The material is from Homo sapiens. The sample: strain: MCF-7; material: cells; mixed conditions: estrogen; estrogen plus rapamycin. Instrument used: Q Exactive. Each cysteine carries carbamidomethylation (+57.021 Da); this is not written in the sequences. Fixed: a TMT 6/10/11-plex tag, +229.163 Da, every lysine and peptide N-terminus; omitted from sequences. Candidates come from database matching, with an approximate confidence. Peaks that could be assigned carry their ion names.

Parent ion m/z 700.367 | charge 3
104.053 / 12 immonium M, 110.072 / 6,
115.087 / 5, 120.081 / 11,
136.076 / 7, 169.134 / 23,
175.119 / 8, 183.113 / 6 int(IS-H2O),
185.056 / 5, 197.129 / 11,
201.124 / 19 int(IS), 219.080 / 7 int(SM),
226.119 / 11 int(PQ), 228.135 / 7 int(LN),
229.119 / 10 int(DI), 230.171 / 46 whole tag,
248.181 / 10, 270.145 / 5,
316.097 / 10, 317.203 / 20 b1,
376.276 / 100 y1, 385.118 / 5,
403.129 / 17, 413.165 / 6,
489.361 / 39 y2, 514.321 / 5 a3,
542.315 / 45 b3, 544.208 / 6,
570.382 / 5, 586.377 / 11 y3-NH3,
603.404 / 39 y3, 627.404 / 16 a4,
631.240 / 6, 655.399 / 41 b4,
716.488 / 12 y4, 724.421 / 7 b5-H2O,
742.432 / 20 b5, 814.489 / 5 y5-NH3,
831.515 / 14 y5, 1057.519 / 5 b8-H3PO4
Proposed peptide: SPQISMS(ph)DIDLNLK, probability 95%
Theoretical neutral mass: 2098.0787 Da; Protein's organism: Homo sapiens; Order not shown by the fragments: P2-Q3, M6-I9